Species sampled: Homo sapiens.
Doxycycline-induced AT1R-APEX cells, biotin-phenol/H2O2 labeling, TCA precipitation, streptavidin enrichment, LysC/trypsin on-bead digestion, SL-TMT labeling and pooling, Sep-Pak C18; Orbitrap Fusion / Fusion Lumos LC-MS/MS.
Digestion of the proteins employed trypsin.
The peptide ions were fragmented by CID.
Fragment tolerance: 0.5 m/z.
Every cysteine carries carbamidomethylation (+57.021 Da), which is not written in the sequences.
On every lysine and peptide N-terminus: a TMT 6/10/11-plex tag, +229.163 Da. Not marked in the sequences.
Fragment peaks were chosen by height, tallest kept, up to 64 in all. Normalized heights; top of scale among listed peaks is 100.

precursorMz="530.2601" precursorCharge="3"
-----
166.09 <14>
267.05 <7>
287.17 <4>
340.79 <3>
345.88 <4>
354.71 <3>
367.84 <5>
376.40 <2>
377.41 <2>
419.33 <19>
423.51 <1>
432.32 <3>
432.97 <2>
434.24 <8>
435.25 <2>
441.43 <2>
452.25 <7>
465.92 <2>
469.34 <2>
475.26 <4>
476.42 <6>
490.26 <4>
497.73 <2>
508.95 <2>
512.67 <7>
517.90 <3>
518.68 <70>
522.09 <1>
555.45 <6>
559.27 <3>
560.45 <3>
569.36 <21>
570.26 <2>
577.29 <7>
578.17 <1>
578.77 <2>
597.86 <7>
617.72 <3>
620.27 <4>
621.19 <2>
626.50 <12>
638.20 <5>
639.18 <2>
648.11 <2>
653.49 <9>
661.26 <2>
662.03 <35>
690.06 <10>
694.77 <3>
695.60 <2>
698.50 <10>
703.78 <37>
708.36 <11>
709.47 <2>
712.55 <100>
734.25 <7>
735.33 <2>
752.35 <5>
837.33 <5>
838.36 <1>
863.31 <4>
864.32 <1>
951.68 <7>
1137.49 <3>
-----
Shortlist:
* LFSMENWGGATF | almost certain
PTMs: only the fixed ones; Calculated monoisotopic mass: 1587.7595 Da; Error: -0.6 ppm; Backbone bonds with an ion: 10 of 11; Source protein: Pyruvate carboxylase, mitochondrial (PC, P11498); Species: Homo sapiens; Measured neutral mass: 1587.758 Da; Termini: one end was not made by the enzyme; Order not shown by the fragments: L1-F2
Identified fragments: 712.55 = b11^2, 703.78 = b11-H2O^2, 662.03 = b10^2, 569.36 = b7^2, 419.33 = b5^2, 166.09 = y1, 626.50 = b9^2, 708.36 = b4, 434.24 = y5-H2O, 267.05 = y2, 452.25 = y5, 577.29 = b3, 597.86 = b8^2, 476.42 = b6^2, 752.35 = y7, 837.33 = b5, 638.20 = y6, 863.31 = y8-H2O, 490.26 = b2, 620.27 = y6-H2O, 559.27 = b3-H2O, 1137.49 = b7, 709.47 = b4 iso1, 621.19 = y6-H2O iso1, 639.18 = y6 iso1, 435.25 = y5-H2O iso1, 864.32 = y8-H2O iso1, 838.36 = b5 iso1, 578.17 = b3 iso1